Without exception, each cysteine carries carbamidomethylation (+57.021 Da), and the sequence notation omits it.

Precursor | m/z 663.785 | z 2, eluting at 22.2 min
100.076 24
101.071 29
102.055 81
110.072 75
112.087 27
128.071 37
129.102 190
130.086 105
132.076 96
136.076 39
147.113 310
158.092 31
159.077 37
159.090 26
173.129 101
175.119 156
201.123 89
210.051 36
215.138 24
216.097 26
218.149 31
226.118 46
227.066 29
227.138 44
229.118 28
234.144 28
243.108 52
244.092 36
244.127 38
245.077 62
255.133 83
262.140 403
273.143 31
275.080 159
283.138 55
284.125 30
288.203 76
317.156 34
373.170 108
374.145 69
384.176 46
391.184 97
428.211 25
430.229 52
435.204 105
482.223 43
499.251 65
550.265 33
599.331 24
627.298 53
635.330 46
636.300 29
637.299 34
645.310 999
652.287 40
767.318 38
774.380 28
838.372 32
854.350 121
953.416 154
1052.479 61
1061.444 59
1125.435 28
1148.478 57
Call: NCVVSDESSSSR
ID confidence: high
Modifications: only the fixed ones
Molecular formula: C49H83N17O24S
Calculated monoisotopic mass: 1325.5518 Da
Backbone bonds with an ion: 6 of 11
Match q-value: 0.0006
Peak annotations:
ion	m/z
b2	275.080
y1	175.119
y9	953.416
y8	854.350
imm E	102.055
b3	374.145
y10	1052.479
y6	652.287
y7	767.318
y1-NH3	158.092
imm R-NH3	112.087

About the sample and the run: The study covers Caenorhabditis elegans and Homo sapiens. Protease for the digest: trypsin. Fragmentation was carried out by HCD, with Q Exactive HF as the instrument.